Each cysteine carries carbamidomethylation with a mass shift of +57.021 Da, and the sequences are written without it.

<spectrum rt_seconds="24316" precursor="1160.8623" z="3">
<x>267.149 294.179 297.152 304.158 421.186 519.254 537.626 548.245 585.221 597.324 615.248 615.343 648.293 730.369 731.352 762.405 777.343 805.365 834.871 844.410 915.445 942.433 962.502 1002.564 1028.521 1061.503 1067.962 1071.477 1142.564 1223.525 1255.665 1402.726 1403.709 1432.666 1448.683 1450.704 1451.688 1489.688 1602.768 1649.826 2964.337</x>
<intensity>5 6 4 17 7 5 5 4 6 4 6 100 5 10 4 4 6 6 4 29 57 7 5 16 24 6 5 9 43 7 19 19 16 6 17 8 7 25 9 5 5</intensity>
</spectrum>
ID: FFKQDFEEN[Deamidated]GSM[Oxidation]DNVCLFLNLANDPTIER - 65%; alternatively FFKQDFEENGSM[Oxidation]DN[Deamidated]VCLFLNLANDPTIER - 20%
Peak annotations, assuming the first:
y5	615.34
y8	915.45
y10	1142.56
y7	844.41
y9	1028.52
y12	1402.73
y11	1255.67
y2	304.16
y6	730.37
b8	1071.48
internal CLF	421.19
b7	942.43
internal FKQD	519.25
a2	267.15
y5-H2O	597.32

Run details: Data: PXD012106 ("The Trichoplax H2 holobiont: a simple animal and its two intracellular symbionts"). Sample: Trichoplax sp. H2. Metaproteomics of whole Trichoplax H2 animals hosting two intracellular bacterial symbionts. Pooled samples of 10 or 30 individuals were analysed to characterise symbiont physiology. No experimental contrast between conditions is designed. Experimental condition: material: whole animals. Digestion enzyme: trypsin. The instrument in this experiment was Q Exactive; ions were fragmented by HCD.